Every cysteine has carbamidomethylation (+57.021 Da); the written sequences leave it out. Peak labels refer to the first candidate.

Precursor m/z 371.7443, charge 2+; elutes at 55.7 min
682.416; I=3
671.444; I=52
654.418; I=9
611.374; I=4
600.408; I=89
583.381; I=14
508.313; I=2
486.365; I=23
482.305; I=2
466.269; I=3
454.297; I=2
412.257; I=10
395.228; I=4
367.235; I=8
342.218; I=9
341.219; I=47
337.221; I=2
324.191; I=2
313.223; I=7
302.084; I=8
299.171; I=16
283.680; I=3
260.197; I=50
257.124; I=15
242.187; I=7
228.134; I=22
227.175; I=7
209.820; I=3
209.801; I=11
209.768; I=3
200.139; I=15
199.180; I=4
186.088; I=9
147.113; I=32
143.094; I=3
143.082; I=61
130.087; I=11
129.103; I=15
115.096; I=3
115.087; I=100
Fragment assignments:
115.087 a2
129.103 y1-H2O
130.087 y1-NH3
143.082 b2
147.113 y1
186.088 int(AN)
199.180 int(LL-CO)
200.139 int(NL-CO)
227.175 int(LL)
228.134 int(NL)
242.187 y2-H2O
257.124 b3
260.197 y2
299.171 int(ANL)
341.219 int(NLL)
412.257 int(ANLL)
466.269 b5-NH3
486.365 y4
583.381 y5-NH3
600.408 y5
654.418 y6-NH3
671.444 y6
Plausible peptides:
- AANLLLK, 0.80
- AANLILK, 0.20
These differ only by I and L, which have the same mass.

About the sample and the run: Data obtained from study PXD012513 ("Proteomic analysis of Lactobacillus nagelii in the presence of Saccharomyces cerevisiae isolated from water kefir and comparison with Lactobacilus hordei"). The sample: organism: Liquorilactobacillus hordei; strain: TMW 1.1822; material: whole culture cells; treatment: none (single culture); time: 10 hour; medium: water kefir medium. The digestion used trypsin. Run on Q Exactive HF, fragmented with HCD.